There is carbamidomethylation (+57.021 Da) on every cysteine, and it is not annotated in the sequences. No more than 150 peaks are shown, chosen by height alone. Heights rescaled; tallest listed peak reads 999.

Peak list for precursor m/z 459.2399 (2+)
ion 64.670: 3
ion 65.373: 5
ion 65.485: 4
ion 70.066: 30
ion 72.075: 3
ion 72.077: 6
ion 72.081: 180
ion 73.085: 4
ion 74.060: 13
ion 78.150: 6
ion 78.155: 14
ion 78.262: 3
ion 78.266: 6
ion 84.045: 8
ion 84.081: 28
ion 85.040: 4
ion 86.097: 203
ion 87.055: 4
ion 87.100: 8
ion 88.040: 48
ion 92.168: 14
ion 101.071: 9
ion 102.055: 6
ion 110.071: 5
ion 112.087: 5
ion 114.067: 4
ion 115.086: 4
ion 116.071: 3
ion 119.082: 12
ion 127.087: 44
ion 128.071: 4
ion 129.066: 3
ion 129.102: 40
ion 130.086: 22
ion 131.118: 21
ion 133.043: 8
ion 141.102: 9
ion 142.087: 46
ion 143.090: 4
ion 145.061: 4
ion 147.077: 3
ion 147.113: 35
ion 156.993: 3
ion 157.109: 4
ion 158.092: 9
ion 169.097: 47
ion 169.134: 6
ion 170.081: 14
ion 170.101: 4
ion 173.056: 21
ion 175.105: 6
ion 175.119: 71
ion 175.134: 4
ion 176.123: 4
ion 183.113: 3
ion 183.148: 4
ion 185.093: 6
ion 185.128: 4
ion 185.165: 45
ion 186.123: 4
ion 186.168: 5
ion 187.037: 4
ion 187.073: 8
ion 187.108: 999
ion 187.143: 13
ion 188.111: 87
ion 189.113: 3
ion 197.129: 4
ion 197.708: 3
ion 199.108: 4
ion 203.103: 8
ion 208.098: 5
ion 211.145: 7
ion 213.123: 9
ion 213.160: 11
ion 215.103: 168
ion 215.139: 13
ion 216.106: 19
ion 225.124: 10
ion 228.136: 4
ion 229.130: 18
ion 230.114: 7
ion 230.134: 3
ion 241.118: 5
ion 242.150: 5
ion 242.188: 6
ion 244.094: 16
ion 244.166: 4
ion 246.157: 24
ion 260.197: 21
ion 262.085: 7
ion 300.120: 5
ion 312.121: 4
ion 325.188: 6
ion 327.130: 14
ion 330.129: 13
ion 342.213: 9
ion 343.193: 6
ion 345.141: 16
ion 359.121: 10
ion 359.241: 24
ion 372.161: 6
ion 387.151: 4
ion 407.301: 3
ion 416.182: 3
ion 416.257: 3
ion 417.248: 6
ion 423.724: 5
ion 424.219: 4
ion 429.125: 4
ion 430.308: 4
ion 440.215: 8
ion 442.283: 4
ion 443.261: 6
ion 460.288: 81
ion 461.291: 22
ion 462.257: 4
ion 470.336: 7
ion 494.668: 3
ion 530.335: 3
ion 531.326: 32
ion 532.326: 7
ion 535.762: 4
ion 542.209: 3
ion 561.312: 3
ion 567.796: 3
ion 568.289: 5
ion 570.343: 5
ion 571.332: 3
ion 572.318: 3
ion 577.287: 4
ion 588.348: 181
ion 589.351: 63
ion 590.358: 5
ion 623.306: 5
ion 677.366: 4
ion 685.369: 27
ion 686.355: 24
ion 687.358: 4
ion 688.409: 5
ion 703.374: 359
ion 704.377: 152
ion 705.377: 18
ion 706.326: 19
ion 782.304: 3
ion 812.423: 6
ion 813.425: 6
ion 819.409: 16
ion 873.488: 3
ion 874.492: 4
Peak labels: 187.108 is a2; 703.374 is y7; 86.097 is imm L/I; 588.348 is y6; 72.081 is imm V; 215.103 is b2; 704.377 is y7 isotope; 188.111 is a2 isotope; 175.119 is y1; 589.351 is y6 isotope; 88.040 is a1; 531.326 is y5; 685.369 is y7-H2O; 246.157 is y2; 359.241 is y3; 173.056 is int. DG; 216.106 is b2 isotope; 229.130 is y2-NH3; 705.377 is y7 2nd isotope; 345.141 is int. DGAT; 244.094 is int. DGA; 187.143 is int. TL-CO; 74.060 is imm T; 330.129 is b3; 215.139 is int. TL; 158.092 is y1-NH3; 342.213 is y3-NH3; 101.071 is int. GA-CO; 87.100 is imm L/I isotope; 230.114 is int. GAT; 532.326 is y5 isotope; 443.261 is y4-NH3; 570.343 is y6-H2O; 590.358 is y6 2nd isotope; 112.087 is imm R-NH3; 145.061 is int. DG-CO; 185.128 is int. LA; 387.151 is b4; 157.109 is y1-H2O; 73.085 is imm V isotope; 312.121 is b3-H2O; 442.283 is y4-H2O; 197.129 is int. TL-H2O; 176.123 is y1 isotope; 129.066 is int. GA; 189.113 is a2 2nd isotope; 230.134 is y2-NH3 isotope
Call: DVDGATLAR (prob. 0.99)
Modified residues: none; Molecular formula: C37H64N12O15; Error: +4.2 ppm; Share of listed intensity explained: 74%; Bonds covered: 6 of 8; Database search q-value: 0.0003; Neutral mass: 916.465 Da

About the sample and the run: The sample is from Mus musculus. Experimental condition: material: brain tryptic digest; dose: 500 ng peptide injected. The sample was digested using trypsin. Acquisition details: instrument Q Exactive, fragmentation HCD.